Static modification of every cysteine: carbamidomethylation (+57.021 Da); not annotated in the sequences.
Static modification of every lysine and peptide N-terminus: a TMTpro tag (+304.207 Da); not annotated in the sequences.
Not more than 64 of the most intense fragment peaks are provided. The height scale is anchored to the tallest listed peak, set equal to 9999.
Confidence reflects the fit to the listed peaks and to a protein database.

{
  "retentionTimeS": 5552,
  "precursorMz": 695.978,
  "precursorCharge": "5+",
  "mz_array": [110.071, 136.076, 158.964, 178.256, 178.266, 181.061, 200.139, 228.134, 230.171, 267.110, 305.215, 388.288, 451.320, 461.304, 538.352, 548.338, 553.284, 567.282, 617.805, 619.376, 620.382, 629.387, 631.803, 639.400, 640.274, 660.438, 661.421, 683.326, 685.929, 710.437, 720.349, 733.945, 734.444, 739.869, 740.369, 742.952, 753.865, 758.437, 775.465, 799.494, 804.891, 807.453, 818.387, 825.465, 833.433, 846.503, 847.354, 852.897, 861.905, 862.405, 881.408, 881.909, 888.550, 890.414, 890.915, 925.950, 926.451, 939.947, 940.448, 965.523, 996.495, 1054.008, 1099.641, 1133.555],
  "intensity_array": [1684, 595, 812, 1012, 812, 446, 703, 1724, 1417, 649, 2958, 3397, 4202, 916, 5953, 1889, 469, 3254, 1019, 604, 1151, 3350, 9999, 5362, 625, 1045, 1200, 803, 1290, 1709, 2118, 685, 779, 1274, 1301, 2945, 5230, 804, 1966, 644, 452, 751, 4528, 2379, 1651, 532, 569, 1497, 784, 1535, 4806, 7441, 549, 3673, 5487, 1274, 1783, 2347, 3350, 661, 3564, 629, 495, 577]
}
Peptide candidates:
  EGNDLYHEMIESGVINLKDATSK | 0.99
Modified residues: only the fixed ones; Molecular formula: C133[13C]21H250N32[15N]6O49S; Matched intensity: 83%; Bonds covered: 18 of 22; Source protein: ATP synthase F(1) complex catalytic subunit beta, mitochondrial (Atp5f1b, P56480)
Labelled peaks: 451.320 is y1 | 538.352 is y2 | 639.400 is y3 | 710.437 is y4 | 825.465 is y5 | 629.387 is y6 2+ | 685.929 is y7 2+ | 742.952 is y8 2+ | 799.494 is y9 2+ | 720.349 is b4 | 833.433 is b5 | 996.495 is b6 | 1133.555 is b7 | 567.282 is b7 2+ | 631.803 is b8 2+ | 753.865 is b10 2+ | 818.387 is b11 2+ | 861.905 is b12 2+ | 890.414 is b13 2+ | 939.947 is b14 2+ | 807.453 is y5-H2O | 620.382 is y6-H2O 2+ | 733.945 is y8-H2O 2+ | 734.444 is y8-NH3 2+ | 852.897 is b12-H2O 2+ | 881.408 is b13-H2O 2+ | 200.139 is int IN-CO | 228.134 is int IN | 267.110 is int HE | 548.338 is int KD | 619.376 is int KDA | 660.438 is int NLK | 661.421 is int LKD | 775.465 is int NLKD | 110.071 is imm H | 136.076 is imm Y | 305.215 is cleaved tag | 862.405 is b12 2+ isotope | 881.909 is b13-H2O 2+ isotope | 890.915 is b13 2+ isotope | 940.448 is b14 2+ isotope

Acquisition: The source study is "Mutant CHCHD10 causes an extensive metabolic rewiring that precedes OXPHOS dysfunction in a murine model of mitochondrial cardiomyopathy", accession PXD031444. Source organism: Mus musculus. Sample conditions: material: heart. Digestion: trypsin. Instrument and fragmentation method: Orbitrap Fusion Lumos, HCD.